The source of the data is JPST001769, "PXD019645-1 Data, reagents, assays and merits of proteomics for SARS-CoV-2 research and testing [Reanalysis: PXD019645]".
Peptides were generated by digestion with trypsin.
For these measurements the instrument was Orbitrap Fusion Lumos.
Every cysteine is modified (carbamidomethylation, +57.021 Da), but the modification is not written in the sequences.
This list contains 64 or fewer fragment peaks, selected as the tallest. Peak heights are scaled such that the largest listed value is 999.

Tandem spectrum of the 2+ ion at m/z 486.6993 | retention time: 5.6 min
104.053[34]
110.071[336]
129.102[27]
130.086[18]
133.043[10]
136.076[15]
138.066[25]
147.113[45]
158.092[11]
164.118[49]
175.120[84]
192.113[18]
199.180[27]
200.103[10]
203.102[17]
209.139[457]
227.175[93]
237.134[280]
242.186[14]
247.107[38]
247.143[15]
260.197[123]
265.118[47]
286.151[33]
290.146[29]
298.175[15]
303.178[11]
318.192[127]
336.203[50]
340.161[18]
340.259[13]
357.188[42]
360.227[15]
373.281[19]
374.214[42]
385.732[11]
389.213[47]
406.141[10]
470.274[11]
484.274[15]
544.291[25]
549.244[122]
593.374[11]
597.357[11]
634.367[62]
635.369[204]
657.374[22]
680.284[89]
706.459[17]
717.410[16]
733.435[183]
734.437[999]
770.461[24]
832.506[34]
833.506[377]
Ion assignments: 104.053 -> imm(M) | 133.043 -> imm(C(cam)) | 136.076 -> imm(Y) | 158.092 -> y1-17 | 175.120 -> y1 | 265.118 -> a2 | 290.146 -> y2 | 389.213 -> y3 | 406.141 -> b3-18 | 549.244 -> y4 | 680.284 -> y5
Proposed peptides: {"EYMCVDR": "fairly high"}
Modifications: only the fixed ones
Elemental formula: C39H61N11O14S2
Bonds covered: 5 of 6
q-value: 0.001